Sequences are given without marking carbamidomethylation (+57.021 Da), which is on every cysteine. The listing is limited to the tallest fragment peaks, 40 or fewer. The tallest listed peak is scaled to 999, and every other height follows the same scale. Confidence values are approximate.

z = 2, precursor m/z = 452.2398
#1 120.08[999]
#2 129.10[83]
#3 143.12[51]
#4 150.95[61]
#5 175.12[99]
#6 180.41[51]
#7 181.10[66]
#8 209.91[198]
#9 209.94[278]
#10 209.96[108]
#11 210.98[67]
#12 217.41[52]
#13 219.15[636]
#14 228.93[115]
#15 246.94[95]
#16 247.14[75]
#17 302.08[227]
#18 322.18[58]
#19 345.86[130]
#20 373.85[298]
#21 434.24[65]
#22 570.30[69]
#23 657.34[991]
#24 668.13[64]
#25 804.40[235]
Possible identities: {"VFSTFFR": "confident"}
Mods: none | Formula: C45H62N10O10 | Calculated monoisotopic mass: 902.4650 Da | Share of listed intensity explained: 61% | Cleavages seen: 5 of 6 | Neutral mass: 902.465 Da | Order not fixed by the main ion series: T4-F5
What each peak is: 120.08 (Imm-F), 175.12 (y1), 219.15 (a2), 247.14 (b2), 322.18 (y2), 570.30 (y4), 657.34 (y5), 804.40 (y6)

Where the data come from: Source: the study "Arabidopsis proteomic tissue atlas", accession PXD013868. Source organism: Arabidopsis thaliana. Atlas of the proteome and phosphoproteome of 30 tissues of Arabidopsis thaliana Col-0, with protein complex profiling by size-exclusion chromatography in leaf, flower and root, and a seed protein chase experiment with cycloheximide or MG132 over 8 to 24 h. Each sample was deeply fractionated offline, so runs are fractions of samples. Sample details: strain: Columbia-0; genotype: wild type. Peptides were generated by digestion with trypsin. Measured on Q Exactive HF (HCD).